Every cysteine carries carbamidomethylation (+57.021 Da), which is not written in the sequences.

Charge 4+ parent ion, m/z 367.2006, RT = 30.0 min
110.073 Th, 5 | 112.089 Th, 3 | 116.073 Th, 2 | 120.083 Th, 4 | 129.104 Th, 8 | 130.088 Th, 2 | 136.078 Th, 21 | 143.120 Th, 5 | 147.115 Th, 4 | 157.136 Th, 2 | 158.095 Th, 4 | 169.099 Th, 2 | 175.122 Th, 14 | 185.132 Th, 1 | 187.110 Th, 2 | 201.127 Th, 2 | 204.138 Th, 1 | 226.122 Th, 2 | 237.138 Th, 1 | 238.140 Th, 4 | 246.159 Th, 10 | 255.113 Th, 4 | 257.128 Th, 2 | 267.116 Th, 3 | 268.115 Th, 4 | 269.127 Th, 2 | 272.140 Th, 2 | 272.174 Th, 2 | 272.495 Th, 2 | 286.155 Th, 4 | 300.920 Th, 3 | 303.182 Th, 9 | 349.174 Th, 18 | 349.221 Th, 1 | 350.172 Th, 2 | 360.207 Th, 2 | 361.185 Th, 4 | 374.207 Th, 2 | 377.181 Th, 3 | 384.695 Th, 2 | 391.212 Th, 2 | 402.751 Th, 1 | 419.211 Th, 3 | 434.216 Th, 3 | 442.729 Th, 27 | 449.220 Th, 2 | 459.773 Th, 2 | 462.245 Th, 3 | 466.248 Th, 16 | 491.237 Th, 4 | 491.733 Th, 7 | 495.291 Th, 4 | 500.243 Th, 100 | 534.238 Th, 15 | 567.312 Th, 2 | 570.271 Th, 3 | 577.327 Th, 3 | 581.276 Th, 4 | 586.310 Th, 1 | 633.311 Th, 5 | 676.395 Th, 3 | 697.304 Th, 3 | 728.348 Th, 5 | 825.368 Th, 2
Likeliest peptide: KRPAMYIGSTDAR
Assignment confidence: 90%
Modified residues: none
Formula: C62H104N20O19S
Mass error: +15.4 ppm
Intensity explained: 18%
Bond coverage: 4 of 12
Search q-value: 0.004
Protein match: DNA topoisomerase 4 subunit B (parE, A0A1D2L0P2)
Organism: Brochothrix thermosphacta
Marked peaks:
ion	m/z
y1	175.122
y2	246.159
y3	361.185
b6^2	374.207
y1-17	158.095
y10-17^2	534.238
b5-17	567.312
immonium Y	136.078

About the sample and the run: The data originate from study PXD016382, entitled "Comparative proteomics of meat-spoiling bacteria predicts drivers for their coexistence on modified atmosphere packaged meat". The sample: material: bacterial cells; medium: meat simulation medium; time: exponential growth phase. Protein digestion was performed with trypsin. Instrument: Q Exactive HF-X; fragmentation: HCD.